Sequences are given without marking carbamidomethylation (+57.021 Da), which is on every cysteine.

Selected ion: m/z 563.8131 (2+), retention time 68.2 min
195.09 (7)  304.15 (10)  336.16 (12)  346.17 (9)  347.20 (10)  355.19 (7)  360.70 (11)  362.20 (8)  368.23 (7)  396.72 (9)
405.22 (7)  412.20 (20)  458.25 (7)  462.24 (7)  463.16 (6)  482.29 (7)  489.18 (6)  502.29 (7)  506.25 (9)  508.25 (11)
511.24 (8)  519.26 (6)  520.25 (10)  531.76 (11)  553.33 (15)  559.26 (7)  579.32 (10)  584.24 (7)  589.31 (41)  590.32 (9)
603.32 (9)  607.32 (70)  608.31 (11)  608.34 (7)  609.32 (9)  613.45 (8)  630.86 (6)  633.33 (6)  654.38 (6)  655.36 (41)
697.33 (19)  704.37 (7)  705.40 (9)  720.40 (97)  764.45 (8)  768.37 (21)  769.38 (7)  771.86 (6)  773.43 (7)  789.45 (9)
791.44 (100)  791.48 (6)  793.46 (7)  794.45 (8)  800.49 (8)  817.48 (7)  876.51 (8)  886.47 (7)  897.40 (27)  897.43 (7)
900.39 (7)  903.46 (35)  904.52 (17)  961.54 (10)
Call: THAPTVLALGF (0.99)
Mods: none
Bond coverage: 7 of 10
Protein: Dol-P-Man:Man(7)GlcNAc(2)-PP-Dol alpha-1,6-mannosyltransferase (ALG12, Q9BV10)
Position in protein: 288-298
Species: Homo sapiens
Fragment matches: b(7)^2+ at 360.70 | internal PTVLA at 482.29 | b(5) at 508.25 | a(6) at 579.32 | b(6)-H2O at 589.31 | b(6) at 607.32 | b(7) at 720.40 | b(8)-H2O at 773.43 | b(8) at 791.44 | y(8) at 817.48 | b(9) at 904.52 | b(10) at 961.54

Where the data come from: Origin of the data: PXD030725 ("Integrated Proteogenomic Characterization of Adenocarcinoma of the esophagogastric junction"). The sample under study is from Homo sapiens. Conditions of this sample: material: esophagogastric junction tissue. For digestion, trypsin was used. Instrument | autoflex.